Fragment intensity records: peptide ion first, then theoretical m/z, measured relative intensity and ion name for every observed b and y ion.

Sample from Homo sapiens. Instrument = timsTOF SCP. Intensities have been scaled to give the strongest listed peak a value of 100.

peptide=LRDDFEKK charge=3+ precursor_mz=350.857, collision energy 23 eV
270.192	17	b2
275.208	49	y2
276.163	28	y4 2+
324.161	41	b5 2+
385.219	31	b3
404.250	21	y3
469.241	43	y7 2+
500.246	100	b4
551.319	24	y4
647.315	23	b5
776.357	29	b6
904.452	26	b7

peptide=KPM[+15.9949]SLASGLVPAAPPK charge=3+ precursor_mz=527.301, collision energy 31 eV
226.155	26	b2
244.166	43	y2
290.676	38	y6 2+
341.218	76	y3
394.702	26	b8 2+
412.255	27	y4
451.244	29	b9 2+
460.222	37	b4
483.293	48	y5
573.307	22	b5
580.345	100	y6
584.823	43	b12 2+
644.344	17	b6
679.414	31	y7
788.397	26	b8
792.498	28	y8
849.519	39	y9
901.481	22	b9
936.551	13	y10
1000.550	18	b10

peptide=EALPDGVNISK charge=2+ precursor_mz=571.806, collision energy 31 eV
234.145	28	y2
314.171	23	b3
347.229	36	y3
461.272	20	y4
560.340	21	y5
617.362	25	y6
682.341	9	b7
732.389	39	y7
829.441	100	y8
942.525	7	y9
1013.563	27	y10

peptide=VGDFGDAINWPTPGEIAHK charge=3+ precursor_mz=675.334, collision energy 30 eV
272.124	52	b3
355.209	48	y3
376.208	28	y7 2+
419.193	16	b4
475.259	60	y9 2+
476.214	45	b5
568.298	43	y10 2+
591.241	100	b6
625.320	68	y11 2+
662.278	41	b7
717.380	56	y13 2+
751.410	44	y7
775.362	39	b8
803.405	38	y15 2+
876.939	53	y16 2+
889.405	21	b9
949.510	36	y9
962.963	81	y18 2+
1075.484	24	b10

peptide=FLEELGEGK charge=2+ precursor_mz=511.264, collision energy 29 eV
333.177	93	y3
390.198	100	y4
390.202	80	b3
503.282	87	y5
632.325	75	y6
632.329	67	b5
761.368	54	y7
874.452	64	y8
875.415	30	b8

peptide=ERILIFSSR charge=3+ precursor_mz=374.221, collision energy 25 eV
262.151	16	y2
286.151	42	b2
349.183	57	y3
399.235	29	b3
496.251	71	y4
496.306	45	y8 2+
512.319	100	b4
609.336	4	y5
625.403	27	b5

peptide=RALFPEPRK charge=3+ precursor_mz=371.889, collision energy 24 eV
303.214	44	y2
313.685	83	y5 2+
341.230	62	b3
400.267	100	y3
484.277	38	b8 2+
488.298	56	b4
529.309	63	y4

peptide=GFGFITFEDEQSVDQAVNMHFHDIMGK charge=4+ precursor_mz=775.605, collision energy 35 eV
262.119	56	b3
409.187	38	b4
615.281	27	y10 2+
623.319	66	b6
821.877	100	y14 2+
847.413	26	y7
914.927	62	y16 2+
1115.512	49	y9